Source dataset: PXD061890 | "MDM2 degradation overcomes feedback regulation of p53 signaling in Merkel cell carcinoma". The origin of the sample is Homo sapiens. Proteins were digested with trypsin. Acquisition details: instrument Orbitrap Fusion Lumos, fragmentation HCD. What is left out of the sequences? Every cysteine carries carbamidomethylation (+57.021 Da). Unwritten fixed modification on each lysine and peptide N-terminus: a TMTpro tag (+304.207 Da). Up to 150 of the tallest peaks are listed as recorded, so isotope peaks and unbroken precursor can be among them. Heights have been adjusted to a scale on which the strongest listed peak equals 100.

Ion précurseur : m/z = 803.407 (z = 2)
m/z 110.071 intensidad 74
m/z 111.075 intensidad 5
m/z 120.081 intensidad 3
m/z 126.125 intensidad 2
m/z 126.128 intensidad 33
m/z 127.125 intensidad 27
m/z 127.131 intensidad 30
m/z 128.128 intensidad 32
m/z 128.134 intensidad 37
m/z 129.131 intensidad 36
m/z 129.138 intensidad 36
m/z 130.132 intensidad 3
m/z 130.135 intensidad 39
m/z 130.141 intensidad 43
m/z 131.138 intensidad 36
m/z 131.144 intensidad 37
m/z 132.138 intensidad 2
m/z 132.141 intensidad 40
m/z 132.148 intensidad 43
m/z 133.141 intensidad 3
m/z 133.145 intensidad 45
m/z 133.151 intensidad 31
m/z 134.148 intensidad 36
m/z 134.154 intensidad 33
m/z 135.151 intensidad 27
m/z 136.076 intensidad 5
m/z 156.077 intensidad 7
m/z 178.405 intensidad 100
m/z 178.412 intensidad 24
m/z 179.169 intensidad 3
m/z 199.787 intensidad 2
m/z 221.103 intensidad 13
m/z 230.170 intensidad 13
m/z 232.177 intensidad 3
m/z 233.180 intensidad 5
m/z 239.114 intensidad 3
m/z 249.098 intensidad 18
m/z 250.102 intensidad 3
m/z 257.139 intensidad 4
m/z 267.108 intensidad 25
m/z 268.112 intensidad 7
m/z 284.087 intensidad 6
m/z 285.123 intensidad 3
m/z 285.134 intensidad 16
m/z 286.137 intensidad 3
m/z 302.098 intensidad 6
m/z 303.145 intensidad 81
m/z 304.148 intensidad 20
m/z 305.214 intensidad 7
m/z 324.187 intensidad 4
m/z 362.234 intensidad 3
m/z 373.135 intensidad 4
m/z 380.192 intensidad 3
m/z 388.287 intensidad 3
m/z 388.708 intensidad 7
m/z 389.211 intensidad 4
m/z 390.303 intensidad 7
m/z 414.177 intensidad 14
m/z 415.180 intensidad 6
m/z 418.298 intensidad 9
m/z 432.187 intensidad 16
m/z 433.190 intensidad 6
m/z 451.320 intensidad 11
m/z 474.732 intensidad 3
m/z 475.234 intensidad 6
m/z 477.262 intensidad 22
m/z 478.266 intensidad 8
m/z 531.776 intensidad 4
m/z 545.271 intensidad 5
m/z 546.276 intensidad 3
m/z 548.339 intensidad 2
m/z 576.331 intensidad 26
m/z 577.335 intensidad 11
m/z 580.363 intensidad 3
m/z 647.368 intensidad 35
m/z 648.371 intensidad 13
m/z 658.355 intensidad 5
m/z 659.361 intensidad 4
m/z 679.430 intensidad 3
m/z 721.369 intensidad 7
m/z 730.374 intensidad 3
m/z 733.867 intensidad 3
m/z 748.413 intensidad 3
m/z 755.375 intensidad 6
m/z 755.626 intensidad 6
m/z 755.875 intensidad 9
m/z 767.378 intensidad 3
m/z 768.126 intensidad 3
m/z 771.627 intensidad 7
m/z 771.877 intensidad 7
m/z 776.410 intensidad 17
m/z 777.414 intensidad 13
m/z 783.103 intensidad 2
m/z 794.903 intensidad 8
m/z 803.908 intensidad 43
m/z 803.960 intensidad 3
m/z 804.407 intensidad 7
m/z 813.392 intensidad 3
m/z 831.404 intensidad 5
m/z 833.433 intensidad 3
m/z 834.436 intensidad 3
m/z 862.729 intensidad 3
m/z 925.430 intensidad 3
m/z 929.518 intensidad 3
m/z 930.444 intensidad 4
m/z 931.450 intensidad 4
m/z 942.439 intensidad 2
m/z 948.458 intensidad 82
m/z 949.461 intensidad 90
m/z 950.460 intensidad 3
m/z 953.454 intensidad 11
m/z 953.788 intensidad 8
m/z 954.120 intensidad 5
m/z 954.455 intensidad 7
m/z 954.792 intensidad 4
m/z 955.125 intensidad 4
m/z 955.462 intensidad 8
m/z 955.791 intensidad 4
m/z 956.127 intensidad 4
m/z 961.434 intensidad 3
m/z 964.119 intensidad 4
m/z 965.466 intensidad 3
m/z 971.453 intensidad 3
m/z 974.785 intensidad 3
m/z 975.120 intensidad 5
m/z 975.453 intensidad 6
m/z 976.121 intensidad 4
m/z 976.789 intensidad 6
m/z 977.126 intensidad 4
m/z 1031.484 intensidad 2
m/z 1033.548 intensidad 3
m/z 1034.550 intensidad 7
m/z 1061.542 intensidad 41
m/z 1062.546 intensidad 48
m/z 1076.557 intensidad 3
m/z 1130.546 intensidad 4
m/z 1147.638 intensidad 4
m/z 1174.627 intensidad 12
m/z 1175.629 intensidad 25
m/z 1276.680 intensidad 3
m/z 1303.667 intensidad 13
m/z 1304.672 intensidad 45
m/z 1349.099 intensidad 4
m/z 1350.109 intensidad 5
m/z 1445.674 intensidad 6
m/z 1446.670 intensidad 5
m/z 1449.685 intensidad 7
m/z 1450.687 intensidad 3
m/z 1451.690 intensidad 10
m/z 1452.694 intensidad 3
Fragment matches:
303.145	y2
432.187	y3
545.271	y4
658.355	y5
362.234	b1
477.262	b2
576.331	b3
647.368	b4
776.410	b5
833.433	b6
948.458	b7
1061.542	b8
1174.627	b9
1303.667	b10
285.134	y2-18
414.177	y3-18
755.375	y6-18
930.444	b7-18
548.339	a3
748.413	a5
1033.548	a8
284.087	int(EGD-18)
286.137	int(DVA)
302.098	int(EGD)
373.135	int(AEGD)
380.192	int(IEH)
415.180	int(DVAE)
110.071	imm. H
120.081	imm. F
305.214	whole tag
126.125	tag reporter
126.128	tag reporter
127.125	tag reporter
127.131	tag reporter
128.128	tag reporter
128.134	tag reporter
129.131	tag reporter
129.138	tag reporter
130.132	tag reporter
130.135	tag reporter
130.141	tag reporter
131.138	tag reporter
131.144	tag reporter
132.138	tag reporter
132.141	tag reporter
132.148	tag reporter
133.141	tag reporter
133.145	tag reporter
133.151	tag reporter
134.148	tag reporter
134.154	tag reporter
135.151	tag reporter
111.075	imm. H iso1
304.148	y2 iso1
433.190	y3 iso1
478.266	b2 iso1
546.276	y4 iso1
577.335	b3 iso1
648.371	b4 iso1
777.414	b5 iso1
834.436	b6 iso1
931.450	b7-18 iso1
949.461	b7 iso1
950.460	b7 iso2
1062.546	b8 iso1
Putative IDs: {"GDVAEGDLIEHF": 0.99}
Modifications: only the fixed ones
Formula: C65[13C]7H109N15[15N]2O24
Share of listed intensity explained: 68%
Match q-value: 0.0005
Termini: one end was not made by the enzyme